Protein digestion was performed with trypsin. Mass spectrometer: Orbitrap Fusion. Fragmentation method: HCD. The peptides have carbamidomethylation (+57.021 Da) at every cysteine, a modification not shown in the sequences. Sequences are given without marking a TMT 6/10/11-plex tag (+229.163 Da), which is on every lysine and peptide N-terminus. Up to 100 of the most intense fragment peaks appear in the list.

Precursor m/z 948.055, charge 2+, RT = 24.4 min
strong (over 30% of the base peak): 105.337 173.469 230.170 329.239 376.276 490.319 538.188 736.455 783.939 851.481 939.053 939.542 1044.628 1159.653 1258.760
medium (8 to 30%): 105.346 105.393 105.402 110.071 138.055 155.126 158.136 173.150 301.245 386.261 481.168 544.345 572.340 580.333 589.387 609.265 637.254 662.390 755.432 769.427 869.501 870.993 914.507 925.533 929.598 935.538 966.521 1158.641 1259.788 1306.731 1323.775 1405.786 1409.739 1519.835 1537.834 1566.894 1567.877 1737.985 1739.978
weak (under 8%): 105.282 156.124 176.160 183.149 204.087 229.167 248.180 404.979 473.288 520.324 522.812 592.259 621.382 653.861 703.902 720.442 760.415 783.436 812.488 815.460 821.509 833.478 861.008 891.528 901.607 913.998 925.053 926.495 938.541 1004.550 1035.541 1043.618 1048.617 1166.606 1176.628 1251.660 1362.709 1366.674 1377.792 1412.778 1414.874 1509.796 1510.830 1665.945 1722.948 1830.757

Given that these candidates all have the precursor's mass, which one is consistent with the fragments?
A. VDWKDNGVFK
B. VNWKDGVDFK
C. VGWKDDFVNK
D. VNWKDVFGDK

C, namely VGWKDDFVNK. b and y ions with a match: 6 for A, 6 for B, 24 for C and 6 for D.

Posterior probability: 99%
Annotated peaks:
- y1, 376.276
- y2, 490.319
- y3, 589.387
- y4, 736.455
- y5, 851.481
- y6, 966.521
- y7, 1323.775
- y7++, 662.390
- y8++, 755.432
- y9, 1566.894
- y9++, 783.939
- b1, 329.239
- b2, 386.261
- b3, 572.340
- b4, 929.598
- b5, 1044.628
- b5++, 522.812
- b6, 1159.653
- b6++, 580.333
- b7, 1306.731
- b7++, 653.861
- b8, 1405.786
- b9, 1519.835
- b9++, 760.415
- y2-NH3, 473.288
- y5-H2O, 833.478
- a1, 301.245
- a3, 544.345
- a4, 901.607
- a8, 1377.792
- precursor-H2O++, 939.053
- precursor-NH3++, 939.542
- intact tag, 230.170